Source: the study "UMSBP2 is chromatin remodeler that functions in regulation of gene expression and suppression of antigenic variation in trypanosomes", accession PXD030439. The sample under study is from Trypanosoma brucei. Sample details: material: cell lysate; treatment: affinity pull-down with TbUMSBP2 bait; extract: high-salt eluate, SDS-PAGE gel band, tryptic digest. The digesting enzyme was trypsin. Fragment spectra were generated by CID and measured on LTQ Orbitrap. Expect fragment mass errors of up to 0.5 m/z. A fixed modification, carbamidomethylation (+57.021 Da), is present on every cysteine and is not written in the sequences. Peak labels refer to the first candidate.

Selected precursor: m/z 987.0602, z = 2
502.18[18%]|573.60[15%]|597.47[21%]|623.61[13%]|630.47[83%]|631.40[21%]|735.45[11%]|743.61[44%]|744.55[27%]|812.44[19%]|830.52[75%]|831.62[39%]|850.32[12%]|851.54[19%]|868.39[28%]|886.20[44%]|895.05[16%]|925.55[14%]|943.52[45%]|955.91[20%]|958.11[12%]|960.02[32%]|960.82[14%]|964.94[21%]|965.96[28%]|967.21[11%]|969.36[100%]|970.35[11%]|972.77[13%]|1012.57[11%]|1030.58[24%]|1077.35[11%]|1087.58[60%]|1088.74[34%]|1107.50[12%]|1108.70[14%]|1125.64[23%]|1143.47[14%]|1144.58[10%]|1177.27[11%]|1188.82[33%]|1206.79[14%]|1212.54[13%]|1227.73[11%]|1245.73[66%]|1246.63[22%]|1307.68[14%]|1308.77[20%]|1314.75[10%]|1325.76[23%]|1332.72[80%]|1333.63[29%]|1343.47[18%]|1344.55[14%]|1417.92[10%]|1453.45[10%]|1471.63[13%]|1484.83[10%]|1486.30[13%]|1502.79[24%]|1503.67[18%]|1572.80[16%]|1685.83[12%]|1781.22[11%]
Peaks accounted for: 502.18 [y4], 573.60 [y5 +A], 630.47 [y6 +G], 743.61 [y7 +L], 830.52 [y8 +S], 1087.58 [y11 +GSL], 1188.82 [y12 +T], 1245.73 [y13 +G], 1332.72 [y14 +S], 1502.79 [y16 +GL], 895.05 [y19++ +ASQ], 1143.47 [b13], 1471.63 [b17], 1572.80 [b18 +T], 1685.83 [b19 +L], 812.44 [y8-H2O], 1227.73 [y13-H2O], 1314.75 [y14-H2O], 1484.83 [y16-H2O], 868.39 [b10-H2O], 1125.64 [b13-H2O], 1212.54 [b14-H2O], 1325.76 [b15-H2O], 623.61 [y13++ or b7-H2O], 886.20 [y19-H2O++ or b10], 925.55 [b11-H2O or y9-H2O], 943.52 [y9 or b11], 1012.57 [b12-H2O or y10-H2O], 1030.58 [y10 or b12], 631.40 [y6 M+1], 744.55 [y7 M+1], 831.62 [y8 M+1], 1088.74 [y11 M+1], 1144.58 [b13 M+1], 1246.63 [y13 M+1], 1333.63 [y14 M+1], 1503.67 [y16 M+1]
Possible peptides:
#1 IAASQGLSGTGSLSLGATLLR, 99%
PTMs: none; Theoretical neutral mass: 1972.0953 Da; Precursor error: +5.3 ppm; Bonds covered: 13 of 20; Protein: Aspartate aminotransferase (Tb10.70.3710, Q38BN3); Residues: 94-114; Protein's organism: Trypanosoma brucei; Observed mass: 1972.106 Da